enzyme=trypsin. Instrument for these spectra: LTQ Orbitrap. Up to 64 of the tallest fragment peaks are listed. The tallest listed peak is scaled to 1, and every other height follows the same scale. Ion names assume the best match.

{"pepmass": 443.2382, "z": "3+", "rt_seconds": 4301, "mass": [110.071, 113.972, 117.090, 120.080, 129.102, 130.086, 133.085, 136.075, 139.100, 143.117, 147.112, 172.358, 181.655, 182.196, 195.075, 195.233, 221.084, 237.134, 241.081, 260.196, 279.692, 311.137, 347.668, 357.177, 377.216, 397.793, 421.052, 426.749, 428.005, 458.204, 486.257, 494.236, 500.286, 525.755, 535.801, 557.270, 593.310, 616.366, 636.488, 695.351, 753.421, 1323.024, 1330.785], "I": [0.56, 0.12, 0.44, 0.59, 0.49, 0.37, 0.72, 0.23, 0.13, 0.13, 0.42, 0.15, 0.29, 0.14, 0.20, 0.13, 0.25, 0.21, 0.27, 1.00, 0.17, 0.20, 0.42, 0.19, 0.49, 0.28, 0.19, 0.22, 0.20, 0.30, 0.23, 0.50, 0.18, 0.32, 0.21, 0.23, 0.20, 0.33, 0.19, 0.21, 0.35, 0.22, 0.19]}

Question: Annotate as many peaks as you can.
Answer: 147.112 [y1], 260.196 [y2], 616.366 [y5], 753.421 [y6], 377.216 [y6^2], 426.749 [y7^2], 500.286 [y8^2], 535.801 [y9^2], 129.102 [y1-H2O], 130.086 [y1-NH3], 486.257 [y4-NH3], 241.081 [b2-NH3], 311.137 [b3-H2O], 458.204 [b4-H2O], 557.270 [b5-H2O], 347.668 [b6-H2O^2], 525.755 [b9-H2O^2], 237.134 [internal-VH], 357.177 [internal-LQD], 494.236 [internal-HLQD], 110.071 [H immonium], 120.080 [F immonium]

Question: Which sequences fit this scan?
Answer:
#1 QEAFVHLQDLK [high, 99%]

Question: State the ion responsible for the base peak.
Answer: m/z 260.196 is labelled y2, which refers to the last 2 residues (LK), charge 1+.

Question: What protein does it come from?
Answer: F9H16.4 protein (F9H16.4, Q9SYP0), residues 1021 to 1031 (not unique: other genes encoding it, 5).

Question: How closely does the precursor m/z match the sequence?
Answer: The m/z should be 443.2383 in theory, so the error is -0.3 ppm.

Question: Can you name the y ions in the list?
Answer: y1, y2, y5, y6, y7, y8 and y9.